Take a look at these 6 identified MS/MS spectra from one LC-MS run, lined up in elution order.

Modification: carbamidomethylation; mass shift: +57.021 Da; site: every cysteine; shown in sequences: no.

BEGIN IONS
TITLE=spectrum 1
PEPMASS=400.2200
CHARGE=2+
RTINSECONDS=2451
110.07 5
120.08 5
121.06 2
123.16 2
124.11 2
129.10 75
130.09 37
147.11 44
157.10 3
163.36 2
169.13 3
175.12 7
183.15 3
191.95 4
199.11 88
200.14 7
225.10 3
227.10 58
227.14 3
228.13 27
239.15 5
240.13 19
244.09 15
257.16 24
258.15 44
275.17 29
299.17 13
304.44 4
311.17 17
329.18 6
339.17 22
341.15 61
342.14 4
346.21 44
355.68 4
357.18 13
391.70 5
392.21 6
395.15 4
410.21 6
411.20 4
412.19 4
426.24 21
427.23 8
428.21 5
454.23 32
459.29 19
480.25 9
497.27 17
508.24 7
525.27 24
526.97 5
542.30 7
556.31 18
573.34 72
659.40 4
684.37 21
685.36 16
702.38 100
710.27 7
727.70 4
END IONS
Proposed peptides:
1) PENLAQK, confident, 99%
Elemental formula: C34H58N10O12
Cleavages seen: 6 of 6
Species: Homo sapiens
Marked peaks: y1 (147.11), y2 (275.17), y3 (346.21), y4 (459.29), y5 (573.34), y6 (702.38), b2 (227.10), b3 (341.15), b4 (454.23), b5 (525.27), y1-18 (129.10), y1-17 (130.09), y2-18 (257.16), y2-17 (258.15), y3-17 (329.18), y5-17 (556.31), y6-18 (684.37), y6-17 (685.36), b5-17 (508.24), a2 (199.11), a4 (426.24), a5 (497.27), parent-17^2 (391.70), internal-NL-28 (200.14), internal-NL (228.13), internal-EN (244.09), internal-NLA (299.17), internal-ENL-18 (339.17), internal-ENL (357.18), internal-NLAQ (427.23), internal-ENLA (428.21)

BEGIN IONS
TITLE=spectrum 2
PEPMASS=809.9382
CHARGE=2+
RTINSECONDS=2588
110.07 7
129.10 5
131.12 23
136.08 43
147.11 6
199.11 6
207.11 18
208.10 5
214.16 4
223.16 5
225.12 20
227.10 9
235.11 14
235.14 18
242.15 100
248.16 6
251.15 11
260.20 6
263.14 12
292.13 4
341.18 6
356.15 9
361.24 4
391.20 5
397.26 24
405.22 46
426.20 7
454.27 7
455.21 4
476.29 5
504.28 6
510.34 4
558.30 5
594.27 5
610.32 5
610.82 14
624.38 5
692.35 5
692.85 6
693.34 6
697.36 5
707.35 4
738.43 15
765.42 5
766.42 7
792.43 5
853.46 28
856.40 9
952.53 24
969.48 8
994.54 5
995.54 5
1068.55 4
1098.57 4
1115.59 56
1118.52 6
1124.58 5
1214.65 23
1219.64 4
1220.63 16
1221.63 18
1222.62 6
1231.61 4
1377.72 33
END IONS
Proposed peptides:
1) LQYVYVDNNIHLK, confident, 99%
Elemental formula: C75H115N19O21
Cleavages seen: 11 of 12
Species: Homo sapiens
Marked peaks: y1 (147.11), y2 (260.20), y3 (397.26), y4 (510.34), y5 (624.38), y6 (738.43), y7 (853.46), y8 (952.53), y9 (1115.59), y9^2 (558.30), y10 (1214.65), y11 (1377.72), b2 (242.15), b3 (405.22), b4 (504.28), b6 (766.42), b10 (1222.62), y1-18 (129.10), y9-17 (1098.57), b2-17 (225.12), a2 (214.16), a4 (476.29), internal-IH-28 (223.16), internal-YV-28 (235.14), internal-IH (251.15), internal-YV (263.14), internal-QY (292.13), internal-QYV (391.20), internal-YVY (426.20), H immonium (110.07), Y immonium (136.08)

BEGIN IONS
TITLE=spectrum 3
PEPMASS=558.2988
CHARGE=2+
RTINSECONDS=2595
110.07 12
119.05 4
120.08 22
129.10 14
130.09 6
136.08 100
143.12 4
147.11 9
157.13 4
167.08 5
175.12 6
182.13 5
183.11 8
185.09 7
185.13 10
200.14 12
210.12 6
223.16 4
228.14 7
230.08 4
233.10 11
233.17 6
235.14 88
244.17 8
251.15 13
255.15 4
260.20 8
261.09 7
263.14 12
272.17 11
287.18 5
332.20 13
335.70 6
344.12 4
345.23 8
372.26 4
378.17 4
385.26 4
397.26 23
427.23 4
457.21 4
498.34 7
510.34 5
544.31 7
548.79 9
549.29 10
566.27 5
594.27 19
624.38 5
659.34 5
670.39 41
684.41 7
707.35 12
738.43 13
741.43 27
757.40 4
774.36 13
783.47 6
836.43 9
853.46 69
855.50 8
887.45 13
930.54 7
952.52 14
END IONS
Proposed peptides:
1) YVDNNIHLK, confident, 99%
Elemental formula: C50H78N14O15
Cleavages seen: 8 of 8
Species: Homo sapiens
Marked peaks: y1 (147.11), y2 (260.20), y3 (397.26), y4 (510.34), y5 (624.38), y6 (738.43), y7 (853.46), y7^2 (427.23), y8 (952.52), b2 (263.14), b3 (378.17), y1-18 (129.10), y1-17 (130.09), y7-17 (836.43), a2 (235.14), parent-18^2 (549.29), internal-NI-28 (200.14), internal-IH-28 (223.16), internal-NI (228.14), internal-DN (230.08), internal-IH (251.15), internal-DNN (344.12), internal-DNNI (457.21), H immonium (110.07), Y immonium (136.08)

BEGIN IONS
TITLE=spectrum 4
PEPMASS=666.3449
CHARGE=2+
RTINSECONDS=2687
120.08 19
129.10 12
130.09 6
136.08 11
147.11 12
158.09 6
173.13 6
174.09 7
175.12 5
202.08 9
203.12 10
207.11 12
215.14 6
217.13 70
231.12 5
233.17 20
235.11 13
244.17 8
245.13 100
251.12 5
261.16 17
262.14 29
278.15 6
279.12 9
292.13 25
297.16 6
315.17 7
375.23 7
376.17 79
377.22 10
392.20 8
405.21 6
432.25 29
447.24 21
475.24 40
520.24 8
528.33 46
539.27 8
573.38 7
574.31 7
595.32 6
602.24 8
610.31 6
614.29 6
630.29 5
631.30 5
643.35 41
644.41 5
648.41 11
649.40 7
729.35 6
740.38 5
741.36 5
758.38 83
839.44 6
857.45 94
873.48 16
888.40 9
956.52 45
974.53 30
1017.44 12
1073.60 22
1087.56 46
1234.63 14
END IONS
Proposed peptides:
1) PFMVVN(+0.98)DAGRPK, confident, 99%
Elemental formula: C59H94N16O17S
Cleavages seen: 9 of 11
Species: Homo sapiens
Marked peaks: y1 (147.11), y2 (244.17), y5 (528.33), y6 (643.35), y7 (758.38), y8 (857.45), y9 (956.52), y10 (1087.56), y11 (1234.63), b2 (245.13), b3 (376.17), b4 (475.24), b5 (574.31), y1-18 (129.10), y1-17 (130.09), y7-17 (741.36), y8-18 (839.44), a2 (217.13), a4 (447.24), internal-MV-28 (203.12), internal-MV (231.12), internal-FM-28 (251.12), internal-FM (279.12), F immonium (120.08)

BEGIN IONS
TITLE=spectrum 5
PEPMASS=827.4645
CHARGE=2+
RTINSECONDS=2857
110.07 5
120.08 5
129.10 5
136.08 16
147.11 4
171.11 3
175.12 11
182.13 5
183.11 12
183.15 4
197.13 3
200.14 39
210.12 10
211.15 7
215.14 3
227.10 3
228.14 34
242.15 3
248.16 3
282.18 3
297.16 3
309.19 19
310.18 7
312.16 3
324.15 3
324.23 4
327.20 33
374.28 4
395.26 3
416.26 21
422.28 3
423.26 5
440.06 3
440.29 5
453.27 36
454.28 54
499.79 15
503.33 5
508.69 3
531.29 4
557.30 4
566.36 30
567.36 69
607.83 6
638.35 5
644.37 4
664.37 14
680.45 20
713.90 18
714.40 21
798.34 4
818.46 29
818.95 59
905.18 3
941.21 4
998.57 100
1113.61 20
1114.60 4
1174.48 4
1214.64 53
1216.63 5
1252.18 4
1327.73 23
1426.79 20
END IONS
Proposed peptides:
1) QVVITDPEKLDQIR, confident, 99%
Elemental formula: C72H124N20O24
Cleavages seen: 9 of 13
Species: Homo sapiens
Marked peaks: y1 (175.12), y3 (416.26), y4 (531.29), y5 (644.37), y8 (998.57), y8^2 (499.79), y9^2 (557.30), y10 (1214.64), y10^2 (607.83), y11 (1327.73), y11^2 (664.37), y12 (1426.79), y12^2 (713.90), b2 (228.14), b3 (327.20), b4 (440.29), b2-18 (210.12), b3-18 (309.19), b3-17 (310.18), b4-18 (422.28), b4-17 (423.26), b6-18 (638.35), a2 (200.14), parent-18^2 (818.46), parent-17^2 (818.95), internal-IT-18 (197.13), internal-IT (215.14), internal-PE (227.10), internal-QI (242.15), y12^2 M+1 (714.40)

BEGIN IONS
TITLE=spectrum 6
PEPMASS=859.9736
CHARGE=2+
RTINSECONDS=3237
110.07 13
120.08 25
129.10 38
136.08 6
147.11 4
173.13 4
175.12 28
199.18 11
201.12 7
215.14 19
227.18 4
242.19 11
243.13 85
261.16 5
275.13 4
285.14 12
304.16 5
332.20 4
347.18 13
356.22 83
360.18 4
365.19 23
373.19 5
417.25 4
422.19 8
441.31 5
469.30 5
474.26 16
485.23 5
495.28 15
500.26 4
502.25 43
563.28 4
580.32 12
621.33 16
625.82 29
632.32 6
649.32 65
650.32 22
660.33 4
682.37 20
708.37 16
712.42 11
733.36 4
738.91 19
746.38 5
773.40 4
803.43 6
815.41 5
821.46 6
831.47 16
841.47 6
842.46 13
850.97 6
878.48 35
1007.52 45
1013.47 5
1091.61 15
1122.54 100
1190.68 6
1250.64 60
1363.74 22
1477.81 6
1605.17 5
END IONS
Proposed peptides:
1) LELLKDEGLQYLER, confident, 99%
Elemental formula: C77H127N19O25
Cleavages seen: 13 of 13
Species: Homo sapiens
Marked peaks: y1 (175.12), y2 (304.16), y3 (417.25), y4 (580.32), y5 (708.37), y6 (821.46), y7 (878.48), y8 (1007.52), y9 (1122.54), y10 (1250.64), y10^2 (625.82), y11 (1363.74), y11^2 (682.37), y12^2 (738.91), y13^2 (803.43), b2 (243.13), b3 (356.22), b4 (469.30), b6 (712.42), b7 (841.47), y4-17 (563.28), a2 (215.14), a4 (441.31), parent-18^2 (850.97), internal-LL-28 (199.18), internal-LL (227.18), internal-LK (242.19), Y immonium (136.08)

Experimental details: Sample origin: Homo sapiens. The fragmentation method was HCD.